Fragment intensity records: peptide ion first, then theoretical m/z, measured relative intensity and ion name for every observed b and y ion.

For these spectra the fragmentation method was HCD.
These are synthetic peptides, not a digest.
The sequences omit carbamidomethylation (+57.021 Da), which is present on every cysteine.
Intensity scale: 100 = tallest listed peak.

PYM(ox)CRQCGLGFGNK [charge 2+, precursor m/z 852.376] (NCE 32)
  147.113 55 "y1"
  261.123 51 "b2"
  261.156 56 "y2"
  318.177 100 "y3"
  465.246 59 "y4"
  522.267 93 "y5"
  722.302 46 "b12^2+"
  722.318 46 "y12^2+"
  1136.563 28 "y10"
  1239.507 44 "b10"
  1296.594 42 "y11"
  1443.597 31 "b12"
  1443.629 31 "y12"

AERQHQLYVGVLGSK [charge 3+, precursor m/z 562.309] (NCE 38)
  147.113 18 "y1"
  201.087 2 "b2"
  234.145 16 "y2"
  291.166 34 "y3"
  311.656 18 "b5^2+"
  357.188 12 "b3"
  375.686 100 "b6^2+"
  404.250 30 "y4"
  432.228 41 "b7^2+"
  485.247 8 "b4"
  503.319 3 "y5"
  513.759 14 "b8^2+"
  532.311 2 "y10^2+"
  560.340 30 "y6"
  563.294 4 "b9^2+"
  591.804 15 "b10^2+"
  622.306 68 "b5"
  659.409 19 "y7"
  750.364 12 "b6"
  822.472 15 "y8"
  863.448 7 "b7"
  935.556 5 "y9"
  1026.512 3 "b8"
  1182.601 3 "b10"

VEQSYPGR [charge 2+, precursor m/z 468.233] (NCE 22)
  175.119 1 "y1"
  229.118 67 "b2"
  232.140 3 "y2"
  246.632 1 "y4^2+"
  329.193 51 "y3"
  354.177 57 "y6^2+"
  357.177 22 "b3"
  418.698 15 "y7^2+"
  444.209 7 "b4"
  492.257 20 "y4"
  579.289 63 "y5"
  607.272 7 "b5"
  707.347 100 "y6"
  836.390 10 "y7"

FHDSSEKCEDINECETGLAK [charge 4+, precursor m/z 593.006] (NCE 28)
  147.113 12 "y1"
  218.150 18 "y2"
  245.155 2 "y5^2+"
  285.135 21 "b2"
  331.234 4 "y3"
  352.138 1 "b6^2+"
  388.255 24 "y4"
  389.692 11 "y7^2+"
  400.162 6 "b3"
  412.493 3 "b10^3+"
  454.213 3 "y8^2+"
  487.194 4 "b4"
  488.202 2 "b12^3+"
  489.303 47 "y5"
  496.201 4 "b8^2+"
  511.235 4 "y9^2+"
  531.216 6 "b13^3+"
  560.722 12 "b9^2+"
  618.235 100 "b10^2+"
  618.346 52 "y6"
  674.777 36 "b11^2+"
  703.268 7 "b6"
  731.799 22 "b12^2+"
  778.376 37 "y7"
  796.320 20 "b13^2+"
  831.363 4 "b7"
  907.419 16 "y8"
  1021.462 4 "y9"
  1235.463 3 "b10"

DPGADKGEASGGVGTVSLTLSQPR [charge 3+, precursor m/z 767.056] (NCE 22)
  175.119 3 "y1"
  272.172 89 "y2"
  400.230 51 "y3"
  487.262 74 "y4"
  500.793 4 "y9^2+"
  521.725 17 "b12^2+"
  571.260 26 "b13^2+"
  579.828 5 "y11^2+"
  584.267 2 "b6"
  599.770 22 "b14^2+"
  600.346 41 "y5"
  629.362 4 "y12^2+"
  641.289 62 "b7"
  650.294 37 "b15^2+"
  699.828 29 "b16^2+"
  701.394 73 "y6"
  743.344 37 "b17^2+"
  770.332 4 "b8"
  799.886 45 "b18^2+"
  814.478 35 "y7"
  850.410 32 "b19^2+"
  901.510 100 "y8"
  906.952 11 "b20^2+"
  928.401 4 "b10"
  950.468 24 "b21^2+"
  1000.579 23 "y9"
  1014.498 24 "b22^2+"
  1042.444 17 "b12"
  1101.626 8 "y10"
  1141.512 16 "b13"
  1158.648 23 "y11"
  1198.533 4 "b14"
  1299.581 7 "b15"
  1398.650 3 "b16"

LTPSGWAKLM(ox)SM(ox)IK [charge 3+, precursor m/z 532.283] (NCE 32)
  147.113 32 "y1"
  215.139 47 "b2"
  260.197 6 "y2"
  377.696 3 "y6^2+"
  407.232 2 "y3"
  441.743 5 "y7^2+"
  456.245 16 "b5"
  477.262 13 "y8^2+"
  477.774 6 "b9^2+"
  494.264 8 "y4"
  570.301 13 "y9^2+"
  598.812 38 "y10^2+"
  641.300 11 "y5"
  642.325 100 "b6"
  642.328 100 "y11^2+"
  690.854 83 "y12^2+"
  741.378 7 "y13^2+"
  754.384 17 "y6"
  882.479 12 "y7"
  953.516 11 "y8"
  1101.576 2 "b10"
  1139.595 2 "y9"

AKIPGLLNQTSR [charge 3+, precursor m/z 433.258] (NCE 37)
  175.119 36 "y1"
  200.139 32 "b2"
  246.132 1 "y4^2+"
  262.151 30 "y2"
  290.694 1 "b6^2+"
  313.223 26 "b3"
  363.199 49 "y3"
  467.298 32 "b5"
  491.257 42 "y4"
  493.275 5 "y9^2+"
  580.382 34 "b6"
  605.300 100 "y5"
  693.466 3 "b7"
  718.384 21 "y6"
  831.468 3 "y7"
  888.490 11 "y8"
  985.543 1 "y9"